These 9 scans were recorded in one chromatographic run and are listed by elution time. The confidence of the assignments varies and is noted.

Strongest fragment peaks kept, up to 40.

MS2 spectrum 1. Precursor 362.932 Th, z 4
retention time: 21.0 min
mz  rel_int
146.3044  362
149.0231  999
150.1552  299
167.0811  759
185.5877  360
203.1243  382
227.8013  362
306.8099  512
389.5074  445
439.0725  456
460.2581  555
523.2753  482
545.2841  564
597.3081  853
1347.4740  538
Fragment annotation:
- 460.26: y4
- 597.31: y5 +H
- 545.28: y10 2+
First choice: EMVAGNHLHDIGR [90%]
Molecular formula: C60H97N21O19S; Monoisotopic mass: 1447.6990 Da; Explained intensity: 25%; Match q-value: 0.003; Observed mass: 1447.699 Da; Residues whose order the peaks leave open: E1-V3, A4-L8, D10-R13

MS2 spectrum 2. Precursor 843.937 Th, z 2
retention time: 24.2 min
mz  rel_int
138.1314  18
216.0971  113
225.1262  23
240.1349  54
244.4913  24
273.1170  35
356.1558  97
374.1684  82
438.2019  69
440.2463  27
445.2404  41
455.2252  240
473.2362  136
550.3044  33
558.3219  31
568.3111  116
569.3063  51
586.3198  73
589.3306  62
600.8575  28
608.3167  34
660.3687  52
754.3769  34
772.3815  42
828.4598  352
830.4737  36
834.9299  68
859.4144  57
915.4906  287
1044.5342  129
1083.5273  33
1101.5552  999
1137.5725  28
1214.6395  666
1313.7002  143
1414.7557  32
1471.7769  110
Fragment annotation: none
First choice: unidentified
Observed mass: 1685.859 Da

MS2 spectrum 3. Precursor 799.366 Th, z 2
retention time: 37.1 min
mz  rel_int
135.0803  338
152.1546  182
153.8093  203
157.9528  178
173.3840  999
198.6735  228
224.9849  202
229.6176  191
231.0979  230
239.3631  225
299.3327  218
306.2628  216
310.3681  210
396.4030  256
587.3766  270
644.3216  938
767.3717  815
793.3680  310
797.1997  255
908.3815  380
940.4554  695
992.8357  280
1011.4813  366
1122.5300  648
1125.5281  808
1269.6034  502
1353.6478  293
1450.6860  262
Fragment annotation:
- 793.37: y7
- 940.46: y8 +F
- 1011.48: y9 +A
- 1125.53: y10 +N
- 1353.65: y12 +DL
- 1450.69: y13 +P
- 767.37: precursor-CH4SO 2+
First choice: M[+15.9949]PDLNAFDLESAMK [90%]
Molecular formula: C68H108N16O24S2; Monoisotopic mass: 1596.7164 Da; Explained intensity: 33%; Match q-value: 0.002; Observed mass: 1596.717 Da; Residues whose order the peaks leave open: D3-L4, D8-K14

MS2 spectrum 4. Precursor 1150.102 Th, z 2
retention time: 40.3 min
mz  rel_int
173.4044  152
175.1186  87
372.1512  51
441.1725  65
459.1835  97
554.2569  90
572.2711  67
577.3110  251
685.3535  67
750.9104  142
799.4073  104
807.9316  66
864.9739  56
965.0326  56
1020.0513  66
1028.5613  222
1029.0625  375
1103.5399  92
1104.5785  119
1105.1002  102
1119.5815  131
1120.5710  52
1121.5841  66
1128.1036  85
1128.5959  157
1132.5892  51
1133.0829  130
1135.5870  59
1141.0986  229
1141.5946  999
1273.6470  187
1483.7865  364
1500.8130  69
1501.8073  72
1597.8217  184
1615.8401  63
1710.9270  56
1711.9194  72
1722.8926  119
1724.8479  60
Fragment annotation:
- 175.12: y1 +R
- 577.31: y5
- 1120.57: y9
- 1500.81: y13
- 750.91: y13 2+
- 807.93: y14 2+ +N
- 1028.56: y18 2+
- 372.15: b3 +NEQ
- 459.18: b4 +S
- 572.27: b5 +L
- 685.35: b6 +L
- 1722.89: b15
- 1103.54: y9-NH3
- 1273.65: y11-NH3
- 1483.79: y13-NH3
- 1597.82: y14-NH3
- 1710.93: y15-NH3
- 1020.05: y18-NH3 2+
- 441.17: b4-H2O
- 554.26: b5-H2O
- 1141.10: precursor-H2O 2+
- 1141.59: precursor-NH3 2+
- 1029.06: y18 2+ 13C
- 1121.58: y9 13C
- 1501.81: y13 13C
- 1711.92: y15-NH3 13C
First choice: NEQSLLNPIGINC[+57.0215]IRPFGTR [90%]
Molecular formula: C99H163N31O30S; Monoisotopic mass: 2298.1903 Da; Explained intensity: 76%; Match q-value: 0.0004; Observed mass: 2298.189 Da; Residues whose order the peaks leave open: N1-E2, P8-I11, N12-R15, P16-T19

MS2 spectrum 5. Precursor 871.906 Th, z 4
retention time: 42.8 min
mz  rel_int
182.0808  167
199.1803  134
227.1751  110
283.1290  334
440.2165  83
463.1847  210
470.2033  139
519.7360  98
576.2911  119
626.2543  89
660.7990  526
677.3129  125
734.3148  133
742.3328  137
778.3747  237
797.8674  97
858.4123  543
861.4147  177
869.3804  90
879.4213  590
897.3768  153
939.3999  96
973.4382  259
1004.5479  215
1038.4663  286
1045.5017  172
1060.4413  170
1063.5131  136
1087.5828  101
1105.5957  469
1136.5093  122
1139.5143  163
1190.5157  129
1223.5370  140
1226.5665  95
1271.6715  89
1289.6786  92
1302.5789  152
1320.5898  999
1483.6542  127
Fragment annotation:
- 182.08: y1 +Y
- 283.13: y2 +T
- 858.41: y8
- 973.44: y9 +D
- 1136.51: y10 +Y
- 1223.54: y11 +S
- 1320.59: y12 +P
- 660.80: y12 2+
- 1483.65: y13 +Y
- 742.33: y13 2+
- 1190.52: y23 2+
- 227.18: b2 +LL
- 1004.55: b9
- 1105.60: b10 +T
- 1289.68: b12 +PS
- 1302.58: y12-H2O
- 1087.58: b10-H2O
- 1271.67: b12-H2O
- 199.18: a2
- 463.18: PSYD internal
- 576.29: PNGHAV internal
First choice: LLPPFATTYTPSYSGAGGGYYPSYDPNGHAVTY [90%]
Molecular formula: C163H222N36O50; Monoisotopic mass: 3483.5936 Da; Explained intensity: 62%; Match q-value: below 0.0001; Observed mass: 3483.595 Da; Residues whose order the peaks leave open: P3-Y9, P11-S12, Y13-Y20, P26-V31

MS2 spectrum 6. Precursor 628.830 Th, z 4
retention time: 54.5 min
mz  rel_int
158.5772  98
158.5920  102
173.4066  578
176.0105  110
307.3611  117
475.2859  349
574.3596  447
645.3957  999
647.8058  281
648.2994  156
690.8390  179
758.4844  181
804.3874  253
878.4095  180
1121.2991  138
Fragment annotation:
- 475.29: y5
- 574.36: y6 +V
- 645.40: y7 +A
- 758.48: y8 +I
- 647.81: b11 2+
- 804.39: b14 2+ +IAE
First choice: LDVEFKEFGNDIAEFIAVGTAVK [90%]
Molecular formula: C116H178N26O36; Monoisotopic mass: 2511.2897 Da; Explained intensity: 60%; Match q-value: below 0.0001; Observed mass: 2511.291 Da; Residues whose order the peaks leave open: L1-D11, I12-E14, G19-K23

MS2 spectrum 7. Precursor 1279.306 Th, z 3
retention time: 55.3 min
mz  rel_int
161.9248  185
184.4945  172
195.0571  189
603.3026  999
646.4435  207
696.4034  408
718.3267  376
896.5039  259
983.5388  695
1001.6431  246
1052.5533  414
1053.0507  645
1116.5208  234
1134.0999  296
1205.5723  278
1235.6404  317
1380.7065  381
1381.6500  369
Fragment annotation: none
First choice: unassigned
Observed mass: 3834.896 Da

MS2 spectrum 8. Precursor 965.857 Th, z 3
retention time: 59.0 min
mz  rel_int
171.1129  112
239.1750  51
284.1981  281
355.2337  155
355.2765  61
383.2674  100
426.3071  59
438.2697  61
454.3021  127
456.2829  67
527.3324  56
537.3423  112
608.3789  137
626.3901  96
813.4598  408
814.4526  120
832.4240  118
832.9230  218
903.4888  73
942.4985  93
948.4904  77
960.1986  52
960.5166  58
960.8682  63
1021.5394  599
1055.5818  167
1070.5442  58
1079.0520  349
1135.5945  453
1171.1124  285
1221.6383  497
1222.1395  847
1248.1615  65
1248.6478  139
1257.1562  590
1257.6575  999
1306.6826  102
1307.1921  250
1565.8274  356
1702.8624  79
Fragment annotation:
- 813.46: y9
- 942.50: y10 +E
- 1055.58: y11 +L
- 1565.83: y16
- 1021.54: y20 2+
- 1079.05: y21 2+ +D
- 1135.59: y22 2+ +I
- 1171.11: y23 2+ +A
- 1221.64: y24 2+ +T
- 1257.16: y25 2+ +A
- 1306.68: y26 2+ +V
- 171.11: b2 +VA
- 284.20: b3 +L
- 383.27: b4 +V
- 454.30: b5 +A
- 626.39: b7 +TA
- 1070.54: y21-NH3 2+
- 1248.16: y25-H2O 2+
- 1248.65: y25-NH3 2+
- 537.34: b6-H2O
- 608.38: b7-H2O
- 426.31: a5
- 355.23: ALVA internal
- 1222.14: y24 2+ 13C
- 1257.66: y25 2+ 13C
- 1307.19: y26 2+ 13C
First choice: VALVATAIDPELHPANEVLEPVASAVGGR [90%]
Molecular formula: C128H211N35O41; Monoisotopic mass: 2894.5502 Da; Explained intensity: 87%; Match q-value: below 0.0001; Observed mass: 2894.549 Da; Residues whose order the peaks leave open: V1-A2, P10-H13, P14-V18, P21-R29

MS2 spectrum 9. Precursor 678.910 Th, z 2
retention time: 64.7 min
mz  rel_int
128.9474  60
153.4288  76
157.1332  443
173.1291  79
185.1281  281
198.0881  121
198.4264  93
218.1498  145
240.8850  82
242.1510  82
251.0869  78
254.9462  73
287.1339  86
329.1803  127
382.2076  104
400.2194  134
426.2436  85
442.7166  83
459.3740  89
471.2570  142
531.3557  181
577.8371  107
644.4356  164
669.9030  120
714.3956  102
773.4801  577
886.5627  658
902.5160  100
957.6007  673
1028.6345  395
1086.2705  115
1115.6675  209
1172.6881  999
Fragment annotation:
- 218.15: y2 +AK
- 531.36: y5 +SLL
- 644.44: y6 +I
- 773.48: y7 +E
- 886.56: y8 +L
- 957.60: y9 +A
- 1028.63: y10 +A
- 1115.67: y11 +S
- 1172.69: y12 +G
- 185.13: b2 +AL
- 242.15: b3 +G
- 329.18: b4 +S
- 400.22: b5 +A
- 471.26: b6 +A
- 577.84: y12-H2O 2+
- 382.21: b5-H2O
- 157.13: a2
- 669.90: precursor-H2O 2+
- 287.13: GSAA internal
First choice: ALGSAALEISLLAK [99%]
Molecular formula: C61H109N15O19; Monoisotopic mass: 1355.8024 Da; Explained intensity: 82%; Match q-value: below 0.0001; Observed mass: 1355.805 Da; Residues whose order the peaks leave open: A1-L2, S10-L12, A13-K14

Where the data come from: The sample was sourced from Ferrimicrobium acidiphilum DSM 19497. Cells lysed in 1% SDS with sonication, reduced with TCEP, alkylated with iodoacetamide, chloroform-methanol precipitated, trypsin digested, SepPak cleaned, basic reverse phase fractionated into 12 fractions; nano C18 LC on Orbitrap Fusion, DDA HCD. Recorded for this sample: strain: DSM 19497; material: cells. Enzymatic digestion was performed using trypsin. The mass spectrometer used was Orbitrap Fusion, with HCD as the fragmentation method.